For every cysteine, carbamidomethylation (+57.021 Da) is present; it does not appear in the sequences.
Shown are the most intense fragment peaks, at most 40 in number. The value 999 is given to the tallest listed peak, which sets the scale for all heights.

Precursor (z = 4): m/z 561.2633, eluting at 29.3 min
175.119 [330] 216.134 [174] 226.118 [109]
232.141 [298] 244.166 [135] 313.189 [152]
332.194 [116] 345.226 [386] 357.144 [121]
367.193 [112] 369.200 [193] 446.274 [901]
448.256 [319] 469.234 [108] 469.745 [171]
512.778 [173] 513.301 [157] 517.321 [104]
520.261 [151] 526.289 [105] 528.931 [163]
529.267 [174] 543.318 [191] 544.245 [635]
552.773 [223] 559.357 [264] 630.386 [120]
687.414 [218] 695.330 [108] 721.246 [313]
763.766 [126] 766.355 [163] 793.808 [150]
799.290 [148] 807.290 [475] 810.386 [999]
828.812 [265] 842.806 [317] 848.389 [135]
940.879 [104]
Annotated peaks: 175.119 y1 +R; 216.134 b2 +SK; 313.189 b3 +P; 529.267 b5 +TD; 848.389 y14-H2O^2
Suggested sequence: SKPTDGMKWTSSDWTFDPR - about even
Precursor neutral mass: 2241.024 Da

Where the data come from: Biological source: Mus musculus. Sample conditions: strain: C57; material: sensorimotor cortex homogenate; treatment: monomeric alpha-synuclein (control); time: 3 months post-injection; extract: phosphopeptide enrichment (PolyMAC). The digest was prepared with trypsin. Mass spectrometer: Orbitrap Fusion Lumos. Fragmentation method: HCD.